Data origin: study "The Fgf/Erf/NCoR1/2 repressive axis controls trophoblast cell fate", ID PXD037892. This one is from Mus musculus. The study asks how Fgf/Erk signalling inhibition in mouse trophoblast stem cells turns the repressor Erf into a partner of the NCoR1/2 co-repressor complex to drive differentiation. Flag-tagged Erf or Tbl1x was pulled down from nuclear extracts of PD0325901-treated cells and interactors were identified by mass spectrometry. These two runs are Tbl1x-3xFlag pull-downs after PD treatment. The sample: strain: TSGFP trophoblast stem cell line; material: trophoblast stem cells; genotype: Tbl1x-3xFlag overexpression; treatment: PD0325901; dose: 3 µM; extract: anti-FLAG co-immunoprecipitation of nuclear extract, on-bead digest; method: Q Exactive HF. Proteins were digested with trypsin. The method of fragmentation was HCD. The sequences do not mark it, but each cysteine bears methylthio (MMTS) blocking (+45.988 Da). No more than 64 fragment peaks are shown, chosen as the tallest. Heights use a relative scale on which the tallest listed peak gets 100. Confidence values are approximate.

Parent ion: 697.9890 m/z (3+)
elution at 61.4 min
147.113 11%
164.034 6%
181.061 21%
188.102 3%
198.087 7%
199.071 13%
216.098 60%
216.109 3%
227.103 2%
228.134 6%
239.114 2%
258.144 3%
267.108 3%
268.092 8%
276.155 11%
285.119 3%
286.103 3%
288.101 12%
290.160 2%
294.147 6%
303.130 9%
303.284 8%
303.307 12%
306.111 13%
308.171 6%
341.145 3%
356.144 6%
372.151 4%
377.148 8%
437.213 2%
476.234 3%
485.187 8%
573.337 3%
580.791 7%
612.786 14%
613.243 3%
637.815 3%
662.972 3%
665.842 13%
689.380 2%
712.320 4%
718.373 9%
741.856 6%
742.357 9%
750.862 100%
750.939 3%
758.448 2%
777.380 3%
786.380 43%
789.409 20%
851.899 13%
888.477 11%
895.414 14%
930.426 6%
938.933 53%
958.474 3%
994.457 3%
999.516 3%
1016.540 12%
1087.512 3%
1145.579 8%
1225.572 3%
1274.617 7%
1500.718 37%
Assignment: SQSSMAPEEEQVANKAEEK (confident, 99%)
PTMs: none; Formula: C84H138N24O36S; Calculated mass: 2090.9426 Da; Precursor mass error: +1.2 ppm; Bond coverage: 14 of 18; Protein: SWI/SNF-related matrix-associated actin-dependent regulator of chromatin subfamily E member 1 (Smarce1, O54941); Observed mass: 2090.945 Da
Ions assigned:
y13²⁺: 750.86
b2: 216.10
y17²⁺: 938.93
y14²⁺: 786.38
y13: 1500.72
y7: 789.41
y16²⁺: 895.41
int SSM: 306.11
y15²⁺: 851.90
b2-NH3: 199.07
y9: 1016.54
int SSM-H2O: 288.10
y2: 276.16
y8: 888.48
y1: 147.11
y6: 718.37
b3: 303.13
y13-H2O²⁺+i: 742.36
y10: 1145.58
int PEEE: 485.19
int SSMA: 377.15
y11: 1274.62
b2-H2O: 198.09
y13-H2O²⁺: 741.86
y17-NH3²⁺: 930.43
int PEE: 356.14
int QV: 228.13
b4-H2O: 372.15
y14-H2O²⁺: 777.38
y2-H2O: 258.14
b3-NH3: 286.10
y4: 476.23
int PEEEQ: 613.24
y9-NH3: 999.52
y18-NH3²⁺: 994.46
b3-H2O: 285.12
a2: 188.10
y11²⁺: 637.82
int PE: 227.10